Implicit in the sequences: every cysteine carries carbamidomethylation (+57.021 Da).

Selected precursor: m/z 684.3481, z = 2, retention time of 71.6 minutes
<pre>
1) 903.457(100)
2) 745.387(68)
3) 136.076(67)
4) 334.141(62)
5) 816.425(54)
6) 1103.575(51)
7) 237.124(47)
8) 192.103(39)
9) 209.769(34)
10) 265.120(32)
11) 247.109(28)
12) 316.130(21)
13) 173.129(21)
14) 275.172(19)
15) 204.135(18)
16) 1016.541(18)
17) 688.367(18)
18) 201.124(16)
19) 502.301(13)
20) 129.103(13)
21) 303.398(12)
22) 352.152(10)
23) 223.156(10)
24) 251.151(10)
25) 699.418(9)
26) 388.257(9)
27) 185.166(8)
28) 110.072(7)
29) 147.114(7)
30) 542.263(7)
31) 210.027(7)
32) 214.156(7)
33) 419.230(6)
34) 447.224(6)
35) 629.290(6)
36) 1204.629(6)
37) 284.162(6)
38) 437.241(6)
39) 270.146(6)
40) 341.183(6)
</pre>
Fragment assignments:
* 147.114 = y1
* 204.135 = y2
* 275.172 = y3
* 388.257 = y4
* 502.301 = y5
* 688.367 = y7
* 745.387 = y8
* 816.425 = y9
* 903.457 = y10
* 1016.541 = y11
* 1103.575 = y12
* 1204.629 = y13
* 265.120 = b2
* 352.152 = b3
* 129.103 = y1-18
* 247.109 = b2-18
* 334.141 = b3-18
* 447.224 = b4-18
* 237.124 = a2
* 173.129 = internal SL-28
* 201.124 = internal SL
* 136.076 = immonium Y
Assignment: YTSLSAGGENLAGK, probability 99%
Matched intensity: 77%; Bond coverage: 12 of 13; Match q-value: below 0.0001; Protein: Heat shock protein 75 kDa, mitochondrial (Trap1, A1Z6L9); Species: Drosophila melanogaster; Precursor neutral mass: 1366.682 Da; Order not fixed by the main ion series: G8-E9

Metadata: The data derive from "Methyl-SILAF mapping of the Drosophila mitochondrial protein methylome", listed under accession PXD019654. Taxonomy: Drosophila melanogaster. For digestion, trypsin was used. The spectra were recorded with HCD fragmentation.